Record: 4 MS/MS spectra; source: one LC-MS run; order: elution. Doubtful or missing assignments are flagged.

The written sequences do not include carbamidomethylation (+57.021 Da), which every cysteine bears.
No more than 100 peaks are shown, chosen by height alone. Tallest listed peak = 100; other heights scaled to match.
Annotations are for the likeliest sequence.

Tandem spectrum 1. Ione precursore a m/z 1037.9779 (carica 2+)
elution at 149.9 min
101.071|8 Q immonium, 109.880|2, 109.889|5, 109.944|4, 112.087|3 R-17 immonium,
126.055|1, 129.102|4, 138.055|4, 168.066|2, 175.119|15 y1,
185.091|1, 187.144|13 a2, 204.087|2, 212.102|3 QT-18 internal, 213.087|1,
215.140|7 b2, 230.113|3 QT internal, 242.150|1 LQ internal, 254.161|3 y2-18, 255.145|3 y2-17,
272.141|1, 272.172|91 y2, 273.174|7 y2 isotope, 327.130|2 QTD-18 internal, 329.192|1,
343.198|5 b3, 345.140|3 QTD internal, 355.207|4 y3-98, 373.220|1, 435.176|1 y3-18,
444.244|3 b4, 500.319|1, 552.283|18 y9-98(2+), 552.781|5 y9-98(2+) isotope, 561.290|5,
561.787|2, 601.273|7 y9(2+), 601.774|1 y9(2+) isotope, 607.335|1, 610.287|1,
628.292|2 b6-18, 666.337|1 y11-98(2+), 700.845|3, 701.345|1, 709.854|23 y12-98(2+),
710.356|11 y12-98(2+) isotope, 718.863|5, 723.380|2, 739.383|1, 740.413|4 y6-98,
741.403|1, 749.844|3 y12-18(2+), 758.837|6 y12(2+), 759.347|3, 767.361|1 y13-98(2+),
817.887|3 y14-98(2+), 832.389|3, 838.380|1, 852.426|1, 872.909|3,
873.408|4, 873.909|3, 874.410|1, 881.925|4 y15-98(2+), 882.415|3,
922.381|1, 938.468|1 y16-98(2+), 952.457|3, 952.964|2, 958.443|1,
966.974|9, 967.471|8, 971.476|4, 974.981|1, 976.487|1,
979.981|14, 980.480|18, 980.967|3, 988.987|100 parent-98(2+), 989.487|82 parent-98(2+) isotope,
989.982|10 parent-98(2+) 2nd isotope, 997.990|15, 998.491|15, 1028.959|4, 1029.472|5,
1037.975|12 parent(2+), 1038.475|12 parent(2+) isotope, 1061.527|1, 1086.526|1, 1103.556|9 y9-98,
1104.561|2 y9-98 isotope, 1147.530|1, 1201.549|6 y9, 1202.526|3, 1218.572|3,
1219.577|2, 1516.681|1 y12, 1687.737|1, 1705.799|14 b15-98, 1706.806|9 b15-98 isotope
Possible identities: {"TLQTDSIDSFETQRT[Phospho]PR": "55%", "TLQTDSIDS[Phospho]FETQRTPR": "30%", "TLQTDSIDSFET[Phospho]QRTPR": "10%"}
These differ only in where the modification sits.

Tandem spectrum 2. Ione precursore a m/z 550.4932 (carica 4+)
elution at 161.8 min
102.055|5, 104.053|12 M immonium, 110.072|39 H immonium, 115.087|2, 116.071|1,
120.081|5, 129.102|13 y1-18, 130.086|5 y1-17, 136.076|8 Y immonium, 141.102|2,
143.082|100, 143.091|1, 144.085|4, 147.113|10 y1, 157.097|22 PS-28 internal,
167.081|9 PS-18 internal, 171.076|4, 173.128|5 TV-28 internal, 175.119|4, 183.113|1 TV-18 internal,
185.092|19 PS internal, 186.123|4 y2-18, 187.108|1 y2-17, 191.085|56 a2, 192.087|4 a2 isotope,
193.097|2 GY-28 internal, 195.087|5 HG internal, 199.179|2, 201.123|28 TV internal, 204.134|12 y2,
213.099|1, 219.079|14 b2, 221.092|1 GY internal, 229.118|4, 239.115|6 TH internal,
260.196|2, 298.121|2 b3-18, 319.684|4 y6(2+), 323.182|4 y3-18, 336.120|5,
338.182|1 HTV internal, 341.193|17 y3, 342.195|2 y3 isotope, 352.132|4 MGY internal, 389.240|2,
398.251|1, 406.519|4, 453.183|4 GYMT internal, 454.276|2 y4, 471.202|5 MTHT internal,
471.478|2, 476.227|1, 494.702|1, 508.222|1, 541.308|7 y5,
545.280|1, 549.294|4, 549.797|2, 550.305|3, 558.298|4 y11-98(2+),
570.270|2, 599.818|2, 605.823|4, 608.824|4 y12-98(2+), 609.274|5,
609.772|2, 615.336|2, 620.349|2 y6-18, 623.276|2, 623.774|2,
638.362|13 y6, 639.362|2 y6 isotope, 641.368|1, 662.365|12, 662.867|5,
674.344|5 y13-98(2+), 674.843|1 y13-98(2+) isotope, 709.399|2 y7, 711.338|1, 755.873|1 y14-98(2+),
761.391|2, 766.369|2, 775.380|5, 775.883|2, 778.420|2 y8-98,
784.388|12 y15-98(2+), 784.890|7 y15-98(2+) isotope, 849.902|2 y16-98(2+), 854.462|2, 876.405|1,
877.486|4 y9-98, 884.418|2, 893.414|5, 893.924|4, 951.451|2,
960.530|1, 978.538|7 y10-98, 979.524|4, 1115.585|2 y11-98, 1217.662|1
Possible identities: {"SMPSMGYMTHTVS[Phospho]APSLHGK": "95%"}
Formula: C90H144N25O31PS3
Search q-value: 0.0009

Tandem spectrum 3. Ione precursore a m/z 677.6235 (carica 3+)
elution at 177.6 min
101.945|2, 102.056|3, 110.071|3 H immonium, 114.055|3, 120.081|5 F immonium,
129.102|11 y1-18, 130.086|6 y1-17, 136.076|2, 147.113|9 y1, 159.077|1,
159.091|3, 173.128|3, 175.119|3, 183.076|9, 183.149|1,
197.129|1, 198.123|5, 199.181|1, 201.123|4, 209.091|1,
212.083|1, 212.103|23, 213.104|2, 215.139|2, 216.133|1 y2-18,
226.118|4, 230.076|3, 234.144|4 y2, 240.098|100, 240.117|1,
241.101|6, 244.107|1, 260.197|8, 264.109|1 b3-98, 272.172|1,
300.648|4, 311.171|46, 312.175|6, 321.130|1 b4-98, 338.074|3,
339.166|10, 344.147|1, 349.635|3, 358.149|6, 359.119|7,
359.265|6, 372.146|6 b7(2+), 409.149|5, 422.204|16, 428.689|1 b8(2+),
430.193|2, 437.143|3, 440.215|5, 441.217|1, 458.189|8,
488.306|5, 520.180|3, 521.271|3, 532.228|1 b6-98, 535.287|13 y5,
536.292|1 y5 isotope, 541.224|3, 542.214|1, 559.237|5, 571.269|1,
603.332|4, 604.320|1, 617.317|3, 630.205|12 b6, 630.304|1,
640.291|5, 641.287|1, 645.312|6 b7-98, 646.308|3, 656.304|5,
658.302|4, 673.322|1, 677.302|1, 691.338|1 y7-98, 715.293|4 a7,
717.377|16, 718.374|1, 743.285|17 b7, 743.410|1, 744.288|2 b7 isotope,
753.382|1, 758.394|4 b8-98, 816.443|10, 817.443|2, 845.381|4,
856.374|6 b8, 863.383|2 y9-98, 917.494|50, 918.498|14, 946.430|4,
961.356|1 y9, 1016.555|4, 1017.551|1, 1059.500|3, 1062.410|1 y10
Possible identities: {"HGS[Phospho]GPNIILTGDSS[Phospho]PGFSK": "75%", "HGS[Phospho]GPNIILTGDS[Phospho]SPGFSK": "20%"}
These differ only in where the modification sits.

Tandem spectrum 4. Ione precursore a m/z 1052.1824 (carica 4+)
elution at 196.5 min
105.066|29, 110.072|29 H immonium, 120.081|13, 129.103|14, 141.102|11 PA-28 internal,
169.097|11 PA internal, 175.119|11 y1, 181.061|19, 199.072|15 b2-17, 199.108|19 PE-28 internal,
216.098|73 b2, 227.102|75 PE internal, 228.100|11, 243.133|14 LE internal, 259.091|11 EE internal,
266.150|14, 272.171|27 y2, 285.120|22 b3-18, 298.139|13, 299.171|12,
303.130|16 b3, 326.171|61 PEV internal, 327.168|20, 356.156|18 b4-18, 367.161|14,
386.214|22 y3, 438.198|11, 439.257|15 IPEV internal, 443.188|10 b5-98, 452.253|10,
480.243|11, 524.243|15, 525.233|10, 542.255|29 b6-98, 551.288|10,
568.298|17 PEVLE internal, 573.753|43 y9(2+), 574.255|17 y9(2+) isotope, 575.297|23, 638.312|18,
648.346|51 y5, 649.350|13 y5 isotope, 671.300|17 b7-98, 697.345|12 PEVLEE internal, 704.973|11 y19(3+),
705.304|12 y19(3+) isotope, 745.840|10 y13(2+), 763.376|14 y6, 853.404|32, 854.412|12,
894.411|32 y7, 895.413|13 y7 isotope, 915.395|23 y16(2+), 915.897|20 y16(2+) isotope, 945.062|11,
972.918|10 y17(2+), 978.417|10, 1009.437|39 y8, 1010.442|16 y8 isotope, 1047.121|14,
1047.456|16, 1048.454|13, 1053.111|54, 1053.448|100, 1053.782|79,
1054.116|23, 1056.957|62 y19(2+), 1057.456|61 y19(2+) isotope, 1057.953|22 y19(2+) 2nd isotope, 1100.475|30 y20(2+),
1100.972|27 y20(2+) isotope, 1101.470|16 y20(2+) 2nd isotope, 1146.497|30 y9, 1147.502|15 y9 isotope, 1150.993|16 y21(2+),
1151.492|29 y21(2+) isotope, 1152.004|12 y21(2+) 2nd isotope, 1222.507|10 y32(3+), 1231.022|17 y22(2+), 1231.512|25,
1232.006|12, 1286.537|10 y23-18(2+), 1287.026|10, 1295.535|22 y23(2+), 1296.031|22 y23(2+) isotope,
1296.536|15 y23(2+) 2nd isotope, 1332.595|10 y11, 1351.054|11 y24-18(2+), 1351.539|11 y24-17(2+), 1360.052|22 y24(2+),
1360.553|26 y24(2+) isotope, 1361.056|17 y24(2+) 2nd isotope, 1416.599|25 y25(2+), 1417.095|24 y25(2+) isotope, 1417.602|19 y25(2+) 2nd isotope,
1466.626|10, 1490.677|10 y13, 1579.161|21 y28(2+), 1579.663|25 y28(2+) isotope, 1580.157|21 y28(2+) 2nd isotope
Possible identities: {"SQSAS[Phospho]VES[Phospho]IPEVLEECTSPADHSDSASVHDMDYVNPR": "85%", "SQS[Phospho]ASVES[Phospho]IPEVLEECTSPADHSDSASVHDMDYVNPR": "10%"}
These differ only in where the modification sits.
Formula: C166H259N47O73P2S2
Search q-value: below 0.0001

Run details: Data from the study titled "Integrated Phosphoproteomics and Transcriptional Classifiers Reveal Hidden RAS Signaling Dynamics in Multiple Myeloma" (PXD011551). The sample material stems from Homo sapiens. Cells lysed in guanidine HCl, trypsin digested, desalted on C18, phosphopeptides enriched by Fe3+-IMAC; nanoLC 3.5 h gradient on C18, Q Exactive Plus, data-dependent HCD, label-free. Experimental condition: health: multiple myeloma; strain: AMO-1; extract: phosphopeptide enrichment (Fe3+-IMAC). The proteins were cleaved with trypsin. Recorded with HCD fragmentation (instrument: Q Exactive Plus).